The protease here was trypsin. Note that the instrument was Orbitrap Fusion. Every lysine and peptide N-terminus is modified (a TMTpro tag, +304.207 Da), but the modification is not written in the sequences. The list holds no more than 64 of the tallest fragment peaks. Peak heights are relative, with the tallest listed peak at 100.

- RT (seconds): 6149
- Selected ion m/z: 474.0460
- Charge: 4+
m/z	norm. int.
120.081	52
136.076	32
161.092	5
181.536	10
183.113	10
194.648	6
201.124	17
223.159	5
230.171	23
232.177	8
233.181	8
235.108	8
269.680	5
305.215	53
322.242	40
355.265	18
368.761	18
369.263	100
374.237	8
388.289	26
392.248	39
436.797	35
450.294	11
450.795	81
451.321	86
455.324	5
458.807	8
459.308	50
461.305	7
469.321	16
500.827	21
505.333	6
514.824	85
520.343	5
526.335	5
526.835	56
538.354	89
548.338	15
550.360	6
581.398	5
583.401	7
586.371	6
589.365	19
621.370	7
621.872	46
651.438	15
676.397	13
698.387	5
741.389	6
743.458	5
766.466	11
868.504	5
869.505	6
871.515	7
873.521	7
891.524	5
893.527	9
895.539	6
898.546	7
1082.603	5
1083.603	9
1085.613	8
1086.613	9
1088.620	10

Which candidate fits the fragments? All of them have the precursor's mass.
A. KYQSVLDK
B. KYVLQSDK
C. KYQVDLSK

C, i.e. KYQVDLSK. Matched b and y ions per candidate: 4 for A, 3 for B and 9 for C.

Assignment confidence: high, 99%
Marked peaks:
136.076: Imm-Y
183.113: int. LS-H2O
201.124: int. LS
269.680: y2++
305.215: whole tag
369.263: b1++
450.795: b2++
451.321: y1
514.824: b3++
520.343: y2-H2O
538.354: y2
621.872: b5++
651.438: y3
766.466: y4